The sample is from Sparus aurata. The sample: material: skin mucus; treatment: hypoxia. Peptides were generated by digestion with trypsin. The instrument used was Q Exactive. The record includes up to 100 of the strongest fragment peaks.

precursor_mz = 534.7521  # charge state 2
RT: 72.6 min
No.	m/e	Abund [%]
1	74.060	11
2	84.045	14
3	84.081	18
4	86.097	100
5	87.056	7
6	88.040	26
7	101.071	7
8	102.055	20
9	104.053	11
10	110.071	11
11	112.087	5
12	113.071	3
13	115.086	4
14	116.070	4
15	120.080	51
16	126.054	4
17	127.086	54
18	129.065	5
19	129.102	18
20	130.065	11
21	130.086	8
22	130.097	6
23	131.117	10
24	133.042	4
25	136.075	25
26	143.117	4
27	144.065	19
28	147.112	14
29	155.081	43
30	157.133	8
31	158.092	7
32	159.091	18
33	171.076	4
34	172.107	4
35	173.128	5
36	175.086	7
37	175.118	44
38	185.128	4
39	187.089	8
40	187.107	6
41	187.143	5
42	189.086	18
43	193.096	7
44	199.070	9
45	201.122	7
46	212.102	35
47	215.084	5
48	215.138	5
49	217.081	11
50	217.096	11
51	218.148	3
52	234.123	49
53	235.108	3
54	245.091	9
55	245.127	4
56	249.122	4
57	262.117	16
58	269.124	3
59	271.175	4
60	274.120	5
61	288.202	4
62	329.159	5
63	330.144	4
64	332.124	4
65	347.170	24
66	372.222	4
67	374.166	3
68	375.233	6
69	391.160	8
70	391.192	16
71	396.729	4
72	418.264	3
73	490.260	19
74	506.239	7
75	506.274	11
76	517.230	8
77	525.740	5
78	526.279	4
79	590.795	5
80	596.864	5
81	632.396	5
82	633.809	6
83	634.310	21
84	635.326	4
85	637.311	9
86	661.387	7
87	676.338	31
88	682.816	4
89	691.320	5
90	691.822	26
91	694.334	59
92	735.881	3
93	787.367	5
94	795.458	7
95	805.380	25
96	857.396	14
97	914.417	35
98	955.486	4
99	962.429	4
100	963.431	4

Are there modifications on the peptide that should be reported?
Nope.

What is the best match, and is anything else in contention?
GPGYGMMSIR
Probability correct: 0.99

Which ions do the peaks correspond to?
immonium L/I (86.097), immonium M (104.053), immonium R-NH3 (112.087), a2 (127.086), immonium Y (136.075), b2 (155.081), y1-NH3 (158.092), y1 (175.118), b3 (212.102), y2-NH3 (271.175), y2 (288.202), y3 (375.233), y9²⁺ (506.239), y4 (506.274), precursor-H2O²⁺ (525.740), y5 (637.311), y6 (694.334), y7 (857.396), y8 (914.417)

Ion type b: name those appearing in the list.
b2 and b3.

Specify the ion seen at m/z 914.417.
What appears at m/z 914.417 is y8, namely the last 8 residues (GYGMMSIR), charge 1+.